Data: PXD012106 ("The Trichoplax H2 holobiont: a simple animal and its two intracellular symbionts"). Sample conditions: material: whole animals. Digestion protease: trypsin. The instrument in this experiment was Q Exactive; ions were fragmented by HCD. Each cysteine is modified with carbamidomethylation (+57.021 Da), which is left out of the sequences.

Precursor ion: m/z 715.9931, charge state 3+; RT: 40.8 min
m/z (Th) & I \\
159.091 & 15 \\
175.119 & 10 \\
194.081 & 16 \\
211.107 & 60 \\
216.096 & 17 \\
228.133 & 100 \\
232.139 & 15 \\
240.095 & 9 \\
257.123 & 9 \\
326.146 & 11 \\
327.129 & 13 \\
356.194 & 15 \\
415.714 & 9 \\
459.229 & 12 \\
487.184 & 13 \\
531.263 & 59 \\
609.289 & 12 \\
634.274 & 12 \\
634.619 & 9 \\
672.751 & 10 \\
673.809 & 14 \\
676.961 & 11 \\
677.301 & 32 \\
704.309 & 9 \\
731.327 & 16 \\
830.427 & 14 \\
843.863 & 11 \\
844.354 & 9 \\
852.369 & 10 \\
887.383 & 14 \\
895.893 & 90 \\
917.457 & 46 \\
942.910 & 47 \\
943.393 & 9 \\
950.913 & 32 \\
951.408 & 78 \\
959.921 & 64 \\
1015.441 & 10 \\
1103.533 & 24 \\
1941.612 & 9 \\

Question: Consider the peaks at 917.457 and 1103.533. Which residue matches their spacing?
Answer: The difference is 186.076, which corresponds to tryptophan (W), residue mass 186.079.

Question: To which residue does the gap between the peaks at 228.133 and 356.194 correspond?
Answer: Between the peaks lies a gap of 128.061, matching glutamine (Q), for which the residue mass is 128.059.

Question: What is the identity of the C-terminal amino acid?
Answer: Arginine, symbol R.

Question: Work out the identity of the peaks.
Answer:
m/z 159.091: imm. W
m/z 175.119: y1
m/z 211.107: b2-NH3
m/z 216.096: internal QS
m/z 228.133: b2
m/z 232.139: y2
m/z 257.123: internal QQ
m/z 356.194: b3
m/z 415.714: y8^2
m/z 459.229: y9^2
m/z 531.263: y5
m/z 609.289: y11^2
m/z 673.809: y12^2
m/z 731.327: y13^2
m/z 830.427: y8
m/z 843.863: y15-NH3^2
m/z 852.369: y15^2
m/z 887.383: y16-NH3^2
m/z 895.893: y16^2
m/z 917.457: y9
m/z 950.913: y17-H2O^2
m/z 951.408: y17-NH3^2
m/z 959.921: y17^2
m/z 1015.441: y18-NH3^2
m/z 1103.533: y10

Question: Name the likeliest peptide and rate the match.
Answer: VQQSQNDENWSGNKGNQGR, 99%

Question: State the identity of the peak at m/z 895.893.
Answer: The ion y16^2 accounts for m/z 895.893: the last 16 residues (SQNDENWSGNKGNQGR), charge 2+.

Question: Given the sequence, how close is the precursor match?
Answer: Expected m/z 715.9934; deviation -0.4 ppm.